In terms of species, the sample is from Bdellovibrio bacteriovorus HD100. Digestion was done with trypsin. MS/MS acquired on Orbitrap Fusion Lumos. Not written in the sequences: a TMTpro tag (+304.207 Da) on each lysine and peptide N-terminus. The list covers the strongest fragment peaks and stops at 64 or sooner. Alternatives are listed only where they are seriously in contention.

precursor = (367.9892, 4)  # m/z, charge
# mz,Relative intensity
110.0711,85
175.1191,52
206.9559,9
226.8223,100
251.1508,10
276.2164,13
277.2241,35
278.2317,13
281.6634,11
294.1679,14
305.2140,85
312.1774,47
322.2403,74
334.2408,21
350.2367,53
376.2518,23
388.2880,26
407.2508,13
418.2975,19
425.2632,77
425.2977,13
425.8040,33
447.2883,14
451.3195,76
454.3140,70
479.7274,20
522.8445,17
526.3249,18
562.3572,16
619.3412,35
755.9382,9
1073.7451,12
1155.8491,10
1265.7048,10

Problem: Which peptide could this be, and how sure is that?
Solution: LKGHLHR
Assignment confidence: 99%

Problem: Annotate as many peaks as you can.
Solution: {"110.0711": "imm H", "175.1191": "y1", "251.1508": "int(HL)", "281.6634": "y4²⁺", "294.1679": "y2-H2O", "305.2140": "whole tag", "312.1774": "y2", "407.2508": "y3-H2O", "418.2975": "b1", "425.2632": "y3", "425.8040": "b2²⁺", "454.3140": "b3²⁺", "522.8445": "b4²⁺", "526.3249": "y6²⁺", "619.3412": "y5"}

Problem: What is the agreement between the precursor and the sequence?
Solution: Calc. m/z 367.9894, error -0.4 ppm.

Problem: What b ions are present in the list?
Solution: b1, b2, b3 and b4.

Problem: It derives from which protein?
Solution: Putative glycosyltransferase (Bd1868, Q6MLY5), residues 263 to 269.

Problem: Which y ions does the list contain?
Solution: y1, y2, y3, y4, y5 and y6.